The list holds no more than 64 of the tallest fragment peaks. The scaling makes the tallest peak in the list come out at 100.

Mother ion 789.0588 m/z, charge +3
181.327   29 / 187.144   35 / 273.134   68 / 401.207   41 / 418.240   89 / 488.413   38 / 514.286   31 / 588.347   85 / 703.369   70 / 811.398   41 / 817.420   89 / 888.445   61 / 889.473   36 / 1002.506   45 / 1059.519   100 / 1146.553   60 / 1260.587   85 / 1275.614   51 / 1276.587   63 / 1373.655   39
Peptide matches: {"LTEAVVTDYLNSGNANDAVSGVR": "99%"}
Modifications: none
Monoisotopic mass: 2364.1557 Da
Matched intensity: 72%
Bonds covered: 11 of 22
Protein: Eukaryotic translation initiation factor 4 gamma 2 (Eif4g2, Q62448)
Organism: Mus musculus
Measured neutral mass: 2364.155 Da
Order not shown by the fragments: L1-V5, V6-Y9, A18-V19, S20-R23
Ions assigned: {"1059.519": "y11+", "418.240": "y4+", "817.420": "y8+", "1260.587": "y13+", "588.347": "y6+", "703.369": "y7+", "888.445": "y9+", "1146.553": "y12+", "1002.506": "y10+", "401.207": "y4-NH3+", "1373.655": "y14+", "187.144": "a2+", "514.286": "b5+"}

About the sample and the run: The sample is from Mus musculus. Proteolysis: trypsin. Run on Orbitrap Exploris 480, fragmented with HCD.